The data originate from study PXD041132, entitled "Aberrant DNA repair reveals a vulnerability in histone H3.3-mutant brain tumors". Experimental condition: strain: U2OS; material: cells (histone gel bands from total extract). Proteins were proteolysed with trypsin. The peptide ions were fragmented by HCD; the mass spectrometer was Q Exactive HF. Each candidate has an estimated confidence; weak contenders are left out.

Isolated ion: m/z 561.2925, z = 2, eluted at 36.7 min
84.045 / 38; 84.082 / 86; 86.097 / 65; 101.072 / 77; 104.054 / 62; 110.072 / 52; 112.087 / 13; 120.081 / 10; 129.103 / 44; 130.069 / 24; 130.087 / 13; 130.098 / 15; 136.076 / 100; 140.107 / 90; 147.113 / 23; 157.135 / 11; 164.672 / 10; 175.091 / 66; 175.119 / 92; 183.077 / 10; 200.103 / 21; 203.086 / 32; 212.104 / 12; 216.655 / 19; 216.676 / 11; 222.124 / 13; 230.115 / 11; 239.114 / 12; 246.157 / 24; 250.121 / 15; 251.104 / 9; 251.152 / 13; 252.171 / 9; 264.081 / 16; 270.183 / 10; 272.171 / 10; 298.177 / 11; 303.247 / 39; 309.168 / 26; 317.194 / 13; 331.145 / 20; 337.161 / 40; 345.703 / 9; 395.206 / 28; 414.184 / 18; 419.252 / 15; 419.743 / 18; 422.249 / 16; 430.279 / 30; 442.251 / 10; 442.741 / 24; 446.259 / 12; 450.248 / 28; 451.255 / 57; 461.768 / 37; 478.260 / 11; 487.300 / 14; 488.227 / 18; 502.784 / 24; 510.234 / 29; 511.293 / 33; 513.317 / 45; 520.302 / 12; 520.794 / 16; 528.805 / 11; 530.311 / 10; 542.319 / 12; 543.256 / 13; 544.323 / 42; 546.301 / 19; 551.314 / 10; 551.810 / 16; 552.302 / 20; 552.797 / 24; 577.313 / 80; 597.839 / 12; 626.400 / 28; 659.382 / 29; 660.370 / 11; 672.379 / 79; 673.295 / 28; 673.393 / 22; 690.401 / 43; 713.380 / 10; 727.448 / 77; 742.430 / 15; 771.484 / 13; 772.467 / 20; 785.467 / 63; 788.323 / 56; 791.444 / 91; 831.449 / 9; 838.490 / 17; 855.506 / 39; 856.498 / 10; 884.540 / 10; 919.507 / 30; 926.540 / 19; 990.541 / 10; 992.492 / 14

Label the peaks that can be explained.
175.12 (y1+) | 791.44 (y6+) | 577.31 (y4+) | 101.07 (immonium Q) | 727.45 (y6-CH4SO+) | 175.09 (a2+) | 86.10 (immonium L/I) | 104.05 (immonium M) | 451.26 (y7-H2O++) | 513.32 (y4-CH4SO+) | 690.40 (y5+) | 855.51 (y7-CH4SO+) | 84.05 (immonium Q-NH3) | 203.09 (b2+) | 430.28 (y3+) | 919.51 (y7+) | 626.40 (y5-CH4SO+) | 246.16 (y2+) | 331.15 (b3+) | 926.54 (y8-CH4SO+) | 546.30 (internal TIM(ox)K(prop)) | 414.18 (b4-H2O+) | 112.09 (immonium R-NH3) | 990.54 (y8+) | 345.70 (y5++)

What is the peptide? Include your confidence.
MAQTIM(ox)K(prop)AR
Posterior probability: 90%